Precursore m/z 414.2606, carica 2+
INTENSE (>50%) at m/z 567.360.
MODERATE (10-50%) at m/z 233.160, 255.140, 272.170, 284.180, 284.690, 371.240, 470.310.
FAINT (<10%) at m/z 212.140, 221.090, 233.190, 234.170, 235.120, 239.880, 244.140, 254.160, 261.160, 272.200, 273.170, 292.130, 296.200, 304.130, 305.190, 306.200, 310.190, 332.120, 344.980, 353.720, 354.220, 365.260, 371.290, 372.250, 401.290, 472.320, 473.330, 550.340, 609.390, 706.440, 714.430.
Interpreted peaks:
- 254.160: y2-18
- 261.160: b2
- 272.170: y2
- 284.180: y5^2
- 371.240: y3
- 470.310: y4
- 550.340: y5-17
- 567.360: y5
- 714.430: y6
Proposed peptide: IFPVVPR (0.99)
Modifications: none
Formula: C41H66N10O8
Mass error: +0.2 ppm
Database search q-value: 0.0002
Neutral mass: 826.507 Da
Order not fixed by the main ion series: P6-R7

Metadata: In terms of species, the sample is from Rattus norvegicus. Peptides were generated by digestion with trypsin. Source instrument: Q Exactive HF-X.